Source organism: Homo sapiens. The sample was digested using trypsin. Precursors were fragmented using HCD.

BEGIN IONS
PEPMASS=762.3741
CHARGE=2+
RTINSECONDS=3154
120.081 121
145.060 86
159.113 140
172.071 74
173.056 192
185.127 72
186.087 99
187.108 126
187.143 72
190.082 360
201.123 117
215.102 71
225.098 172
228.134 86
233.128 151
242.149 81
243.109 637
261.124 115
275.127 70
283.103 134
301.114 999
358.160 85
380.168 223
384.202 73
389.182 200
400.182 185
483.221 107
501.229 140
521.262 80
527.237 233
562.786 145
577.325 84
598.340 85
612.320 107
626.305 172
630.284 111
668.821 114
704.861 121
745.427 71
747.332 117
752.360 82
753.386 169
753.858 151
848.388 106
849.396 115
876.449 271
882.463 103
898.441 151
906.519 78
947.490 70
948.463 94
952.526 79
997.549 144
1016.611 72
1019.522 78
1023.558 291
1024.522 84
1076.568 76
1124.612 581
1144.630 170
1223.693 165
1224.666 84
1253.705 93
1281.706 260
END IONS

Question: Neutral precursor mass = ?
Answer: Mass (neutral) 1522.734 Da, computed as (m/z − 1.00728) × 2.

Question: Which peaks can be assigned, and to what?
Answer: 243.109 y2 +HS | 380.168 y3 +H | 527.237 y4 +F | 626.305 y5 +V | 876.449 y7 +LH | 562.786 y9++ +TF | 612.320 y10++ +V | 704.861 y12++ +GQ | 173.056 b2 +DG | 301.114 b3 +Q | 400.182 b4 +V | 501.229 b5 +T | 898.441 b8 +FLH | 225.098 y2-H2O | 283.103 b3-H2O | 483.221 b5-H2O | 630.284 b6-H2O | 145.060 a2 | 753.858 precursor-NH3++ | 186.087 internal GQ | 201.123 internal VT | 228.134 internal QV | 275.127 internal HH | 384.202 internal HVF | 521.262 internal HVFH | 120.081 F immonium

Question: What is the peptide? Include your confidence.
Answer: DGQVTFLHVFHHS
How sure: secure, 99%

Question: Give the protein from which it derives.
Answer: Very long chain fatty acid elongase 1 (ELOVL1, Q9BW60), residues 134 to 146.

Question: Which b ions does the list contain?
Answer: b2, b3, b4, b5 and b8.

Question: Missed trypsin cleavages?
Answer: Missed cleavages: none.